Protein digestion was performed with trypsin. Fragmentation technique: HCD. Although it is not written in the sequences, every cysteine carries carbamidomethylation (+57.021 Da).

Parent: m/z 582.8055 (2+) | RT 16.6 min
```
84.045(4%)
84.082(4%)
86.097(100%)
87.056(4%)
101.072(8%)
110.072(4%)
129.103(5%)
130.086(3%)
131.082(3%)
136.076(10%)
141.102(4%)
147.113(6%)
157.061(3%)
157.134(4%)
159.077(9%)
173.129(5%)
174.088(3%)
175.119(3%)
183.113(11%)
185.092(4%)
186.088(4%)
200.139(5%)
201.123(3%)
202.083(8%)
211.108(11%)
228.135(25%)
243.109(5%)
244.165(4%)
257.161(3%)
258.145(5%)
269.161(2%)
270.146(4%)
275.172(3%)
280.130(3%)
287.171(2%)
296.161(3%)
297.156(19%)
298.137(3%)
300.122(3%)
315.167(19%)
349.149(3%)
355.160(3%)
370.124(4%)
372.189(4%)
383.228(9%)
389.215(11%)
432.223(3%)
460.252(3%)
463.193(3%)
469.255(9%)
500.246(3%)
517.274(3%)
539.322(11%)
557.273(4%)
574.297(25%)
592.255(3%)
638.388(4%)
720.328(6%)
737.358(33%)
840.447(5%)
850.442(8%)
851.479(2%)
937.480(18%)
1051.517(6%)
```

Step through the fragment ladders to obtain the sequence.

Precursor m/z 582.8055, charge 2+, neutral mass 1163.596 Da.

Start at 19.018 (water plus a proton) and follow the y series from the C-terminus:
y1 147.113: +128.095 = K
y2 275.172: +128.059 = Q
y3 389.215: +114.043 = N
y4 517.274: +128.059 = Q
y5 574.297: +57.023 = G
y6 737.358: +163.061 = Y
y7 850.442: +113.084 = L/I
y8 937.480: +87.038 = S
y9 1051.517: +114.037 = N
From the final y ion to the whole peptide (MH+): 113.09 = L/I

b ions: N-terminus first, starting mass one proton (1.007):
b2 228.135: +227.128 = perhaps A + R, or L/I + N, or Q + V (order unknown)
b3 315.167: +87.032 = S

The peptide comes out as INSLYGQNQK, calculated mass 1163.593 Da. The mass differences alone cannot distinguish L from I.

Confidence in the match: very strong
Peak labels: {"Q-NH3 immonium": 84.045, "K-NH3 immonium": 84.082, "L/I immonium": 86.097, "N immonium": 87.056, "Q immonium": 101.072, "y1-H2O": 129.103, "y1-NH3": 130.086, "Y immonium": 136.076, "y1": 147.113, "internal-SL-CO": 173.129, "internal-NS-CO": 174.088, "internal-SL-H2O": 183.113, "internal-GQ": 186.088, "a2": 200.139, "internal-SL": 201.123, "internal-NS": 202.083, "b2-NH3": 211.108, "b2": 228.135, "internal-QN": 243.109, "y2-H2O": 257.161, "y2-NH3": 258.145, "y2": 275.172, "a3": 287.171, "b3-H2O": 297.156, "b3-NH3": 298.137, "b3": 315.167, "internal-YGQ": 349.149, "y3-NH3": 372.189, "y3": 389.215, "internal-YGQN": 463.193, "y4-NH3": 500.246, "y4": 517.274, "y5-NH3": 557.273, "y5": 574.297, "y6-NH3": 720.328, "y6": 737.358, "y7": 850.442, "y8": 937.480, "y9": 1051.517}